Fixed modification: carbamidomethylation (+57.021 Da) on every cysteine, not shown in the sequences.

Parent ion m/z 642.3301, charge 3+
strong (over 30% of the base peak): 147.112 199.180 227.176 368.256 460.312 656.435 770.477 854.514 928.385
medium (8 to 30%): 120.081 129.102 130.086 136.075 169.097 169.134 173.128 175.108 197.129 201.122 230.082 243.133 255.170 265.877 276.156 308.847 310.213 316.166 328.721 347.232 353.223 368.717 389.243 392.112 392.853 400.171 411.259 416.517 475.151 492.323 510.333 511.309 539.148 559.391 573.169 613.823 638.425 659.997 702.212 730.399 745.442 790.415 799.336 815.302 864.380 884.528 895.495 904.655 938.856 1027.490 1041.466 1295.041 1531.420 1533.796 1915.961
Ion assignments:
y1 +K: 147.112
y3 +TV: 347.232
y4 +L: 460.312
y5 +V: 559.391
y6 +P: 656.435
y6²⁺: 328.721
y7 +N: 770.477
y8 +N: 884.528
b2 +IL: 227.176
b6: 799.336
b7 +E: 928.385
b8 +I: 1041.466
y1-H2O: 129.102
y1-NH3: 130.086
y6-H2O: 638.425
b7-CH4SO: 864.380
a2: 199.180
internal PV-CO: 169.134
internal TV-CO: 173.128
internal PV: 197.129
internal TV: 201.122
internal EI: 243.133
internal PVL: 310.213
internal M[Oxidation]DE: 392.112
internal PVLT: 411.259
internal PVLTV: 510.333
internal M[Oxidation]M[Oxidation]DE: 539.148
internal YM[Oxidation]M[Oxidation]D: 573.169
Y immonium: 136.075
Possible peptides: {"ILYM[Oxidation]M[Oxidation]DEINNPVLTVK": "almost certain, 99%"}
Modifications: oxidation on M4 and oxidation on M5
Calculated mass: 1923.9686 Da
Error: -0.1 ppm
Matched intensity: 56%
Cleavages seen: 10 of 15
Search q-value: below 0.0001
Order not shown by the fragments: Y3-D6, T14-V15

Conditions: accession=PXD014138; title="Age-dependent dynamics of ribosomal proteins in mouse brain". The material is from Mus musculus. Sample conditions: strain: CD-1 IGS. Digest: trypsin. Acquisition instrument: Orbitrap Fusion.